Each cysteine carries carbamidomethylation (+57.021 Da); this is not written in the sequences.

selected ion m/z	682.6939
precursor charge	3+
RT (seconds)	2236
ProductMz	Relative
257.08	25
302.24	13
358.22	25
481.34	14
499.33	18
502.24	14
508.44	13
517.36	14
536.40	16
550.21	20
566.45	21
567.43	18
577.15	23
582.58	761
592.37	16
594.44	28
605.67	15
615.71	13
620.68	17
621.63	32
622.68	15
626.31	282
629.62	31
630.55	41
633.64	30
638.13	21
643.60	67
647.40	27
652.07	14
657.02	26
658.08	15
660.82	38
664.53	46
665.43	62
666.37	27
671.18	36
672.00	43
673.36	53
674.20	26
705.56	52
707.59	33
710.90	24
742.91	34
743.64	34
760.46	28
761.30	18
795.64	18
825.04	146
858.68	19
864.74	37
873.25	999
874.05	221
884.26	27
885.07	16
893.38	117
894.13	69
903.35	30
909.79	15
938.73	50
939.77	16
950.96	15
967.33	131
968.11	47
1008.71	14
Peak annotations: y15(3+) at 582.58 | y16(3+) at 626.31 | y11(2+) at 643.60 | y6 at 705.56 | y12(2+) at 707.59 | y13(2+) at 742.91 | y15(2+) at 873.25 | b16(2+) at 893.38 | y16(2+) at 938.73 | y17(2+) at 967.33
Suggested sequence: IGMPYAQPDRIVIETTNK, 0.99
Elemental formula: C90H148N24O28S
Theoretical neutral mass: 2045.0616 Da
Precursor error: -0.8 ppm
Explained intensity: 60%
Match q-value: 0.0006
Protein: Sublancin immunity protein SunI (sunI, O31989)
Measured neutral mass: 2045.060 Da

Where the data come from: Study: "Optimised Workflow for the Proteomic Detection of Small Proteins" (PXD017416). The material is from Bacillus subtilis subsp. subtilis str. 168. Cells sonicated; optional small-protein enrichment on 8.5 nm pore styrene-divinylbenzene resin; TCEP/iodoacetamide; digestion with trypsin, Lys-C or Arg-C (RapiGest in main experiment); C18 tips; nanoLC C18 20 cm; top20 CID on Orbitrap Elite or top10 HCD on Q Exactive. Experimental condition: strain: 168 trp+; material: cells (intracellular proteins); extract: Lys-C digest; method: LTQ Orbitrap Elite, CID. Digestion: trypsin. Fragment ions were generated by CID. Low-resolution MS/MS; allow 0.5 m/z on fragment masses.